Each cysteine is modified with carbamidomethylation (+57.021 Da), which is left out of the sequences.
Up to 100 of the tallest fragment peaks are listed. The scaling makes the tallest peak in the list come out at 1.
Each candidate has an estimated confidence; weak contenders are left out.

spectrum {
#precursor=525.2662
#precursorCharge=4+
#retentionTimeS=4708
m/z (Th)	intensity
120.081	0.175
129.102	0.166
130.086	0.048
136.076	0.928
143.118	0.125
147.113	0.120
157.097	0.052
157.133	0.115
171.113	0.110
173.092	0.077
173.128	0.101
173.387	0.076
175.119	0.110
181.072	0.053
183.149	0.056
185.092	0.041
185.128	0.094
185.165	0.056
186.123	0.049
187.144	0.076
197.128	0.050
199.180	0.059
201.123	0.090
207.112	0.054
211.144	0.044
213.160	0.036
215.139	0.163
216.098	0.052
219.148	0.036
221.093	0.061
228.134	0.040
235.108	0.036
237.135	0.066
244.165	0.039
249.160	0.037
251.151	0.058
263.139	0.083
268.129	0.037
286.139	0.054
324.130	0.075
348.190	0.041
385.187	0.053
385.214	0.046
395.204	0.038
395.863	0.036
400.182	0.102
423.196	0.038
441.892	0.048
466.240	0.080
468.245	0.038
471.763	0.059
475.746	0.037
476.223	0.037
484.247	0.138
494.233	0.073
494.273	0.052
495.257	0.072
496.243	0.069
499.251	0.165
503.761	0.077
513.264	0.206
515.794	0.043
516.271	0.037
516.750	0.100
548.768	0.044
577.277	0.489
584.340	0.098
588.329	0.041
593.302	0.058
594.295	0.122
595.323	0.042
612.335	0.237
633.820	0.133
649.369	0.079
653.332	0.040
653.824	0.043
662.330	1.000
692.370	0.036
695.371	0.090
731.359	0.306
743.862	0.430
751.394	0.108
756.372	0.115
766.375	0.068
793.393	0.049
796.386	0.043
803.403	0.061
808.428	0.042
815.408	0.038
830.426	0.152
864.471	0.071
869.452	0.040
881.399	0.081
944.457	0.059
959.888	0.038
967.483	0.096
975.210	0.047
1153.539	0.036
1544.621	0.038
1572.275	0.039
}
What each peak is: 175.119: y1+ | 466.240: y3+ | 594.295: y4+ | 731.359: y5+ | 830.426: y6+ | 967.483: y7+ | 484.247: y7++ | 548.768: y8++ | 1153.539: y9+ | 577.277: y9++ | 385.187: y9+++ | 633.820: y10++ | 662.330: y11++ | 441.892: y11+++ | 743.862: y12++ | 496.243: y12+++ | 793.393: y13++ | 944.457: y16++ | 211.144: b2+ | 513.264: b5+ | 612.335: b6+ | 653.332: y11-H2O++ | 495.257: b5-H2O+ | 183.149: a2+ | 584.340: a6+ | 143.118: int. GL-CO | 157.097: int. PS-CO | 171.113: int. GL | 185.092: int. PS | 216.098: int. TN | 221.093: int. YG | 228.134: int. GLG | 237.135: int. HV | 263.139: int. VY | 268.129: int. PST-H2O | 286.139: int. PST | 324.130: int. GEH | 400.182: int. PSTN | 423.196: int. GEHV | 499.251: int. PSTNV | 136.076: Y immonium
Putative IDs: {"LPSTNVYGLGEHVHQQYR": "99%"}
Modifications: none; Formula: C93H140N28O28; Monoisotopic mass: 2097.0392 Da; Backbone bonds with an ion: 13 of 17; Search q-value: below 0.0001; Neutral mass: 2097.036 Da; Order not fixed by the main ion series: L1-P2, S3-N5, Q16-Y17

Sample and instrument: Conditions of this sample: organism: human gut microbiota; material: fecal microbes (stool). Cleavage enzyme: trypsin. Data were collected with HCD fragmentation on Orbitrap Fusion.